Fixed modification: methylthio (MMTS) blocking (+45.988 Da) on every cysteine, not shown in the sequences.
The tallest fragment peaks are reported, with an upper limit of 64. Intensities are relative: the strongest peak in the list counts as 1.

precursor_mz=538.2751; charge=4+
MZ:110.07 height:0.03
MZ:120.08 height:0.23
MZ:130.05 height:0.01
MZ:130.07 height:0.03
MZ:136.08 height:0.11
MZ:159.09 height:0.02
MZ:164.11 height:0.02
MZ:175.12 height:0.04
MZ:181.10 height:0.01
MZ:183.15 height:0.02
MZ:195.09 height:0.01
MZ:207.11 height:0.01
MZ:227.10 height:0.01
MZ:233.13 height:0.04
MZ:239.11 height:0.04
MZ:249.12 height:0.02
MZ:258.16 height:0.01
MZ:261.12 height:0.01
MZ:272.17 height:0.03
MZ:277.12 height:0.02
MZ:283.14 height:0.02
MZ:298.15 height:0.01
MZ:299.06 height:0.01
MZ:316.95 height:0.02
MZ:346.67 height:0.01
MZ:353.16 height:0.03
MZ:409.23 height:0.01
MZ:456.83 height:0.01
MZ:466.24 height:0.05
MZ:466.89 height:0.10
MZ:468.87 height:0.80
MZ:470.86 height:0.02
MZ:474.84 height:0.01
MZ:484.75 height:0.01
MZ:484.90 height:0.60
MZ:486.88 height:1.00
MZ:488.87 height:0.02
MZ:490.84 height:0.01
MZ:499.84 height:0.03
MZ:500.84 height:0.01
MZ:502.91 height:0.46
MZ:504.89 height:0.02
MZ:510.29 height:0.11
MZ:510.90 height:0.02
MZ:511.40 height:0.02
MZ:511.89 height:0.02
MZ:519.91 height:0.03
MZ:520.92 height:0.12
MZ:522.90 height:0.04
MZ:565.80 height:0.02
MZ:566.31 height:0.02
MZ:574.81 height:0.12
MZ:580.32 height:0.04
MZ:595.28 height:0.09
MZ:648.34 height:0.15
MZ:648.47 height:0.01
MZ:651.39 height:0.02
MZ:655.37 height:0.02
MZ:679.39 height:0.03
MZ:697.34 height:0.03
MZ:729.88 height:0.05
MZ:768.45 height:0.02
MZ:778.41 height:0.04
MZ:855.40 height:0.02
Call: THNLEPYFESFINNLRR 99%
Elemental formula: C97H144N28O28
Monoisotopic mass: 2149.0705 Da
Mass error: +0.4 ppm
Intensity explained: 24%
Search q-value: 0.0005
Protein match: Keratin, type II cytoskeletal 1 (KRT1, P04264)
Protein positions: 224-240
Neutral mass: 2149.071 Da
Residues the ladder does not order: T1-H2, S10-R16
Labelled peaks: 110.07: immonium H; 120.08: immonium F; 136.08: immonium Y; 175.12: y1; 239.11: b2; 298.15: b5²⁺; 346.67: b6²⁺; 353.16: b3; 466.24: b4; 510.29: y8²⁺; 565.80: y9-H2O²⁺; 566.31: y9-NH3²⁺; 574.81: y9²⁺; 595.28: b5; 648.34: y10²⁺; 655.37: y5-NH3; 729.88: y11²⁺; 768.45: y6-NH3; 778.41: y12²⁺; 855.40: b7

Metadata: Source species: Homo sapiens. Recorded for this sample: material: purified full-length ORF2p protein; treatment: BS3 cross-linker. The proteins had been digested by trypsin. Fragment spectra were generated by HCD and measured on Orbitrap Exploris 480.